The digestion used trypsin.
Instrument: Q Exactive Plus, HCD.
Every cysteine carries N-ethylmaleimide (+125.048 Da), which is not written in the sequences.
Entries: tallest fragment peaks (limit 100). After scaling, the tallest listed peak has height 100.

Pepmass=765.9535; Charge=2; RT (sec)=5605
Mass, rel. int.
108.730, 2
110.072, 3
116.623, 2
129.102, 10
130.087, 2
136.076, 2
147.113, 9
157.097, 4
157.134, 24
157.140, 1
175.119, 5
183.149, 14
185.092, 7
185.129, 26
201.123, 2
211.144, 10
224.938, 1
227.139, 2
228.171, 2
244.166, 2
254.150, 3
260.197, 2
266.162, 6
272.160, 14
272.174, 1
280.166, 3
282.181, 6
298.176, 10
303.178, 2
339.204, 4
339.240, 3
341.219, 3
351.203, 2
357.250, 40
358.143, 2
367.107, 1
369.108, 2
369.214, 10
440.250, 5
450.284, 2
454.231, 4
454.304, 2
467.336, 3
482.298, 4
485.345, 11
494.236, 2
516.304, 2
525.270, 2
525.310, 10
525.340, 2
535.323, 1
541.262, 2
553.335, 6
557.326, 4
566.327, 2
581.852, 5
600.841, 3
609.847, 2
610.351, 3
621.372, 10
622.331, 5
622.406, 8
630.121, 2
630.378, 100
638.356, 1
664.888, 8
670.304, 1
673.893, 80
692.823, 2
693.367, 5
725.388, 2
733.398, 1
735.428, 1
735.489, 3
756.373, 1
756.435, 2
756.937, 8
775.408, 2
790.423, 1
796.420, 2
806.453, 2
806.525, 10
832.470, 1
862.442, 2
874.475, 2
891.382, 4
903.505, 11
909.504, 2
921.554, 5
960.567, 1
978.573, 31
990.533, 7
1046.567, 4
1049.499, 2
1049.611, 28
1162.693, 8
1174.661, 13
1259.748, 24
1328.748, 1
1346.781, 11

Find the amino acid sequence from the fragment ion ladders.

The precursor ion (m/z 765.9535, charge 2+) has a neutral mass of 1529.892 Da.

The y ions, taken from the C-terminus, build up from water plus a proton (19.018):
y1 147.113: +128.095 = K
y2 260.197: +113.084 = L/I
y3 357.250: +97.053 = P
y4 485.345: +128.095 = K
y5 622.406: +137.061 = H
y6 735.489: +113.083 = L/I
y7 806.525: +71.036 = A
y8 921.554: +115.029 = D
y9 978.573: +57.019 = G
y10 1049.611: +71.038 = A
y11 1162.693: +113.082 = L/I
y12 1259.748: +97.055 = P
y13 1346.781: +87.033 = S
From the final y ion to the full peptide (MH+): 184.12 = a gap that fits A + L/I (order open)

Here is the b series, read from the N-terminus and starting from a proton (1.007):
b2 185.129: +184.122 = a gap that fits A + L/I (order open)
b3 272.160: +87.031 = S
b4 369.214: +97.054 = P
b5 482.298: +113.084 = L/I
b6 553.335: +71.037 = A
b7 610.351: +57.016 = G
b8 725.388: +115.037 = D
b9 796.420: +71.032 = A
b10 909.504: +113.084 = L/I
b11 1046.567: +137.063 = H
b12 1174.661: +128.094 = K
From the last b ion to the whole peptide (MH+, less water): 338.23 = a stretch that the mass alone does not identify

The steps fix <gap 184.122>SPLAGDALHKPLK, where a mass stands for residues that they leave open. L is written for L/I.

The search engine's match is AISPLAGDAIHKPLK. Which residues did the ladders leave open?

184.122: AI, 184.121 by calculation
The whole peptide comes to 1529.893 Da, against 1529.892 measured.

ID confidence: 99%
Labelled peaks:
Imm-H: 110.072
y1-18: 129.102
y1-17: 130.087
y1: 147.113
SP-28 internal: 157.097
a2: 157.134
PL-28 internal: 183.149
SP internal: 185.092
b2: 185.129
IS internal: 201.123
PL internal: 211.144
a3: 244.166
b3-18: 254.150
y2: 260.197
HK internal: 266.162
b3: 272.160
ISP-18 internal: 280.166
PLA internal: 282.181
ISP internal: 298.176
PLAG internal: 339.204
y3-18: 339.240
a4: 341.219
b4-18: 351.203
y3: 357.250
b4: 369.214
AIHK internal: 450.284
PLAGD internal: 454.231
a5: 454.304
y4-18: 467.336
b5: 482.298
y4: 485.345
y10-18^2+: 516.304
PLAGDA internal: 525.270
y10^2+: 525.310
a6: 525.340
b6-18: 535.323
b6: 553.335
y11^2+: 581.852
b7: 610.351
y12-18^2+: 621.372
y5: 622.406
y12^2+: 630.378
y13-18^2+: 664.888
y13^2+: 673.893
b8: 725.388
y6: 735.489
b9: 796.420
y7: 806.525
b10: 909.504
y8: 921.554
y9-18: 960.567
y9: 978.573
b11: 1046.567
y10: 1049.611
y11: 1162.693
b12: 1174.661
y12: 1259.748
y13: 1346.781